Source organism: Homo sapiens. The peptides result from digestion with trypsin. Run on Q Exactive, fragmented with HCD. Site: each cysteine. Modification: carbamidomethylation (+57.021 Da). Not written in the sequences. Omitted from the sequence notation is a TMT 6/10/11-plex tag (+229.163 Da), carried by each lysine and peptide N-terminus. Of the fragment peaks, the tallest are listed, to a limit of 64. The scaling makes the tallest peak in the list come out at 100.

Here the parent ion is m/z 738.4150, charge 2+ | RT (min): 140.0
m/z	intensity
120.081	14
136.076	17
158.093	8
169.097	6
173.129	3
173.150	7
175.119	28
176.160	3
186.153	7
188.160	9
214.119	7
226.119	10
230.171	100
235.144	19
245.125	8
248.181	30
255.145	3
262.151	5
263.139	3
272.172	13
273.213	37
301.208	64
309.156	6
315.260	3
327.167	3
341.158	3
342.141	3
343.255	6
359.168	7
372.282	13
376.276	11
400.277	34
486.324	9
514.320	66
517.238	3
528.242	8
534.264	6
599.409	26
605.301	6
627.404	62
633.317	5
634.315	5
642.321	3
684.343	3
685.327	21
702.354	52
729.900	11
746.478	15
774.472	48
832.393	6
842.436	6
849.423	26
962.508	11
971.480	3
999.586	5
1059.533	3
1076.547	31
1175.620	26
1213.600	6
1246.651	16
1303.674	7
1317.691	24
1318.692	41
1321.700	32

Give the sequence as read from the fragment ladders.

With a charge of 2+, the precursor at m/z 738.4150 amounts to 1474.815 Da as a neutral molecule.

y ions, from the C-terminus, starting at water plus a proton (19.018):
y1 175.119: +156.101 = R
y2 262.151: +87.032 = S
y(n) 534.264: +272.113 = an unresolved gap
y(n) 605.301: +71.037 = A
y(n) 702.354: +97.053 = P
y(n) 849.423: +147.069 = F
y(n) 962.508: +113.085 = L/I
y(n) 1076.547: +114.039 = N
y(n) 1175.620: +99.073 = V
Going from the last y ion to the whole peptide (MH+): 300.20 = A with the terminal +229.16

b ladder (N-terminus first), start = proton (1.007):
b1 301.208: +300.201 = A with the terminal +229.16
b2 400.277: +99.069 = V
b3 514.320: +114.043 = N
b4 627.404: +113.084 = L/I
b5 774.472: +147.068 = F
b(n) 999.586: +225.114 = a gap that fits P + Q (order open)

From b 999.586, y 534.264 and the neutral mass: 57.02 = G
From b 999.586, y 262.151 and the neutral mass: 215.09 = a gap that fits N + T, or Q + S (order open)

The steps fix AVNLFPAG(215.09 Da)SR, where a mass stands for residues that they leave open. L stands for leucine or isoleucine, which have the same mass.

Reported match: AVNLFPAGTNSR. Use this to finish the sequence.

215.09 = TN (calculated 215.091)
Its calculated mass is 1474.810 Da, and the precursor gives 1474.815.

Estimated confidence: high, 99%
Explained peaks: 175.12: y1 | 262.15: y2 | 534.26: y5 | 605.30: y6 | 702.35: y7 | 849.42: y8 | 962.51: y9 | 1076.55: y10 | 1175.62: y11 | 301.21: b1 | 400.28: b2 | 514.32: b3 | 627.40: b4 | 774.47: b5 | 999.59: b8 | 158.09: y1-17 | 245.13: y2-17 | 359.17: y3-17 | 517.24: y5-17 | 684.34: y7-18 | 685.33: y7-17 | 832.39: y8-17 | 1059.53: y10-17 | 273.21: a1 | 372.28: a2 | 486.32: a3 | 599.41: a4 | 746.48: a5 | 729.90: precursor-17^2+ | 169.10: int(PA) | 214.12: int(VN) | 226.12: int(PAG) | 327.17: int(PAGT) | 528.24: int(PAGTNS) | 120.08: F immonium | 230.17: intact tag